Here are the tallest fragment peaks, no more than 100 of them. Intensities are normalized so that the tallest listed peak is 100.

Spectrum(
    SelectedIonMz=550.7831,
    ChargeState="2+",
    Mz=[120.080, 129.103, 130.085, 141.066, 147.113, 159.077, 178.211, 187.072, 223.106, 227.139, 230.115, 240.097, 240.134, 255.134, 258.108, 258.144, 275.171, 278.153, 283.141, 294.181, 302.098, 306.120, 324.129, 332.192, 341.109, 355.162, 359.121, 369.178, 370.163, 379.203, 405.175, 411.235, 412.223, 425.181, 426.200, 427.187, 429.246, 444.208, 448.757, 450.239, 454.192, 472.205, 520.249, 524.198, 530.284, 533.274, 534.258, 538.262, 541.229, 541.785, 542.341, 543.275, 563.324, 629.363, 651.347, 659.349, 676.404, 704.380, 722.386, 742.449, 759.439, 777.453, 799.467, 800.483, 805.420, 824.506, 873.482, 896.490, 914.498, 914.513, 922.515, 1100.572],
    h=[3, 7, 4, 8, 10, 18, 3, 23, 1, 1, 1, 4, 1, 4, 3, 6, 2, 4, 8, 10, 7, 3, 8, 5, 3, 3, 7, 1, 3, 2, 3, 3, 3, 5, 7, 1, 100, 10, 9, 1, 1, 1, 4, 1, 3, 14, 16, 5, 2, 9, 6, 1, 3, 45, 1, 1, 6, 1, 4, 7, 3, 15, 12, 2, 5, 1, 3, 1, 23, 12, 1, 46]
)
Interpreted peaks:
ion	m/z
y1	147.113
y2	275.171
y3	332.192
y4	429.246
y6	629.363
y7	742.449
y8	799.467
y9	914.498
b2	187.072
b3	302.098
b4	359.121
b5	472.205
y1-H2O	129.103
y1-NH3	130.085
y2-NH3	258.144
y4-H2O	411.235
y4-NH3	412.223
y9-H2O	896.490
b4-H2O	341.109
b5-H2O	454.192
b6-H2O	541.229
a2	159.077
a5	444.208
int. PGQ	283.141
What it could be:
* GEDGISIPGQK [0.99]
Calculated mass: 1099.5510 Da | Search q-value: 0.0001 | From protein: Collagen alpha-1(IV) chain (LOC113501210, A0A7E5WBL6) | Location: 542-552 | Protein's organism: Trichoplusia ni

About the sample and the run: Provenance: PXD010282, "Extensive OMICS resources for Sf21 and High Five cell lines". Species listed for the study: Spodoptera frugiperda and Trichoplusia ni. The sample: strain: High Five; material: cells; extract: tryptic peptides, high pH reversed-phase prefractionated; method: MaxQuant Andromeda peak list, HCD FTMS. Peptides were generated by digestion with trypsin. The software merged each recognised isotope cluster into one peak at charge 1.